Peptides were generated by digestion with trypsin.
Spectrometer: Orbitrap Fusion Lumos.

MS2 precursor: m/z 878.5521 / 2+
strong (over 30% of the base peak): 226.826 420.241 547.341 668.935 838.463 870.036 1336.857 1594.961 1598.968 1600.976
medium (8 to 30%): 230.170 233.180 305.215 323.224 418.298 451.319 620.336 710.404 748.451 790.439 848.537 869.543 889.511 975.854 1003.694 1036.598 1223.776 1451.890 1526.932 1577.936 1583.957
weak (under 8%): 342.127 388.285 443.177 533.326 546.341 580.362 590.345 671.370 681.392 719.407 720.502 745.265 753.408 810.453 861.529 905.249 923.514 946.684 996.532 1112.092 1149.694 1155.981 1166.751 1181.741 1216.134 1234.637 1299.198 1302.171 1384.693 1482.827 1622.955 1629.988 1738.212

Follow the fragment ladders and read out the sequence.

A precursor at m/z 878.5521 with charge 2+ means a neutral mass of 1755.090 Da.

Start at 19.018 (water plus a proton) and follow the y series from the C-terminus:
y 720.502: +701.484 = a gap, left open
y 1003.694: +283.192 = a gap, left open
y 1166.751: +163.057 = Y
y 1223.776: +57.025 = G
y 1336.857: +113.081 = L/I
What is left from the last y ion to MH+: 419.24 = D with the terminal +304.21

b ladder (N-terminus first), start = proton (1.007):
b1 420.241: +419.234 = D with the terminal +304.21
b2 533.326: +113.085 = L/I
b3 590.345: +57.019 = G
b4 753.408: +163.063 = Y
b6 923.514: +170.106 = a gap that fits A + V, or G + L/I (order open)
b7 1036.598: +113.084 = L/I
b8 1149.694: +113.096 = L/I
Last b ion to whole peptide (MH+, less water): 588.39 = a gap that fits K(+304.21) + R (order open)

What the steps support is (tmtpro)-DLGY[170.106]LL[588.39]; they leave the rest open. Leu and Ile weigh the same, so both are written L.

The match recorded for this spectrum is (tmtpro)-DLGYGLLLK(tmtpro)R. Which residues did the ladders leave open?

170.106: GL, 170.106 by calculation
588.39: K(tmtpro)R, 588.403 by calculation
Whole peptide: calculated 1755.090 Da, measured 1755.090.

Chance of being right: 99%
Assignments: 305.215 is intact tag, 420.241 is b1, 533.326 is b2, 590.345 is b3, 668.935 is y9^2+, 720.502 is y3, 753.408 is b4, 869.543 is p-H2O^2+, 870.036 is p-NH3^2+, 923.514 is b6, 1003.694 is y6, 1036.598 is b7, 1149.694 is b8, 1166.751 is y7, 1223.776 is y8, 1336.857 is y9
Likely interfering peptide: (tmtpro)-EWVAVYYDNPDETPAEK(tmtpro) (3+, m/z 878.78): 451.319 is y1, 580.362 is y2, 620.336 is b2, 719.407 is b3, 748.451 is y4, 790.439 is b4, 889.511 is b5